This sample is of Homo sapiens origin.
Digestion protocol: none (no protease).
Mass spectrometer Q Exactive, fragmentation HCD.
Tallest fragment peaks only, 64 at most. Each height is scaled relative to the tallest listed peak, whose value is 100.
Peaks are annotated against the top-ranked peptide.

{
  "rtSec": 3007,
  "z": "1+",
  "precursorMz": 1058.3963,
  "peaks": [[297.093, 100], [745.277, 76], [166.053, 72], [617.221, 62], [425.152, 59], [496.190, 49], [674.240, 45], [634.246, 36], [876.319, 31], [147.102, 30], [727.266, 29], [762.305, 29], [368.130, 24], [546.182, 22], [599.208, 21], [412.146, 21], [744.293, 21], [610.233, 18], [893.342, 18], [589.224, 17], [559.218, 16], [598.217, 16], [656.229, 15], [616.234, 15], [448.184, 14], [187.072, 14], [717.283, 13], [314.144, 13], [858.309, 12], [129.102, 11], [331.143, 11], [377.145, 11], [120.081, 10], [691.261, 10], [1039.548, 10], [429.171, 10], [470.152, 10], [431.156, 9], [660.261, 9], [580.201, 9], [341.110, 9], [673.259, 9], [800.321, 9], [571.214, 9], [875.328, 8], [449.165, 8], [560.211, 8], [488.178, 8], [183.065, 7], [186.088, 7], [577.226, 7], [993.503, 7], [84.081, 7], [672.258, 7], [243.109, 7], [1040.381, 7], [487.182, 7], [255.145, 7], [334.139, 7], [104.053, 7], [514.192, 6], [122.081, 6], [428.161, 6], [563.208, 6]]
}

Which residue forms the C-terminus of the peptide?
Methionine [M].

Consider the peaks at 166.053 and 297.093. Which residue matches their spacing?
Observed 131.040, residue mass 131.040, matched to methionine (M).

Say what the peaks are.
[(166.053, "y1 +M[Oxidation]"), (297.093, "y2 +M"), (368.130, "y3 +A"), (425.152, "y4 +G"), (496.190, "y5 +A"), (610.233, "y6 +N"), (187.072, "b2 +GE"), (334.139, "b3 +F"), (449.165, "b4 +D"), (563.208, "b5 +N"), (634.246, "b6 +A"), (691.261, "b7 +G"), (762.305, "b8 +A"), (893.342, "b9 +M"), (546.182, "b5-NH3"), (616.234, "b6-H2O"), (617.221, "b6-NH3"), (673.259, "b7-H2O"), (674.240, "b7-NH3"), (744.293, "b8-H2O"), (745.277, "b8-NH3"), (875.328, "b9-H2O"), (876.319, "b9-NH3"), (1040.381, "p-H2O"), (186.088, "int NA"), (243.109, "int NAG"), (314.144, "int NAGA"), (331.143, "int AGAM"), (377.145, "int FDN"), (448.184, "int FDNA"), (104.053, "immonium M"), (120.081, "immonium F")]

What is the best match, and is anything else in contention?
GEFDNAGAMM[Oxidation]
Estimated probability: 0.99
Other candidates: none close